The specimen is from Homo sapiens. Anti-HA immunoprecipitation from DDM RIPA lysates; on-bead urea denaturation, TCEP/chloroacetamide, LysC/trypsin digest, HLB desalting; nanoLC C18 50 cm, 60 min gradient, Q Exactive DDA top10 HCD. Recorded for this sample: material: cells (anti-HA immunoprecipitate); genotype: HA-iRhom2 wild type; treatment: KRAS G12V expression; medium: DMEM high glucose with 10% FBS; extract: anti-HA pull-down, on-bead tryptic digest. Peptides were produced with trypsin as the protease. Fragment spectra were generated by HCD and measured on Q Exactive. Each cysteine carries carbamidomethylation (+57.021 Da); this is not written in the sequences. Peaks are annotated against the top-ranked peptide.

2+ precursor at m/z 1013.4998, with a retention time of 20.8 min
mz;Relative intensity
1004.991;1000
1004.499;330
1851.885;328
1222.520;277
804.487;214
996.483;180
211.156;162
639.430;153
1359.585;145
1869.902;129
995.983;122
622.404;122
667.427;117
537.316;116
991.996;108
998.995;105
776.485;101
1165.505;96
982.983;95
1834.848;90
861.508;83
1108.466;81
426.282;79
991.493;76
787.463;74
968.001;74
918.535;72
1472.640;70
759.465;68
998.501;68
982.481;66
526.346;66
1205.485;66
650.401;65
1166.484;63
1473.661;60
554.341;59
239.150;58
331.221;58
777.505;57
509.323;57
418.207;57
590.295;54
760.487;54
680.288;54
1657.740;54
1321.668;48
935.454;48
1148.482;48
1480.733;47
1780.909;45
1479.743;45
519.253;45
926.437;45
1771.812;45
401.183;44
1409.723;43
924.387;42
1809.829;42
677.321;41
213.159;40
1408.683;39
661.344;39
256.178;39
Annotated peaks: 418.21 y4, 519.25 y5 +T, 590.30 y6 +A, 677.32 y7 +S, 924.39 y9 +SC, 1108.47 y11 +PS, 1165.51 y12 +G, 1222.52 y13 +G, 1359.59 y14 +H, 680.29 y14(2+), 1472.64 y15 +L, 1657.74 y17 +GQ, 1869.90 y19 +VL, 935.45 y19(2+), 256.18 b2 +RV, 426.28 b4 +LG, 554.34 b5 +Q, 667.43 b6 +L, 804.49 b7 +H, 861.51 b8 +G, 918.54 b9 +G, 1851.89 b19, 926.44 b19(2+), 401.18 y4-NH3, 1148.48 y12-NH3, 1205.49 y13-NH3, 239.15 b2-NH3, 537.32 b5-NH3, 650.40 b6-NH3, 787.46 b7-NH3, 1834.85 b19-NH3, 526.35 a5, 639.43 a6, 1004.50 parent-H2O(2+), 1004.99 parent-NH3(2+), 213.16 internal VL
Proposed peptides:
* RVLGQLHGGPSSCSATGADR: 0.99
Formula: C81H136N30O29S
Theoretical neutral mass: 2024.9810 Da
Precursor error: +2.0 ppm
Intensity explained: 68%
Bonds covered: 15 of 19
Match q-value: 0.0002
Taxon: Lysobacter enzymogenes
Observed mass: 2024.985 Da
Residues whose order the peaks leave open: P10-S11, S12-C13, G17-D19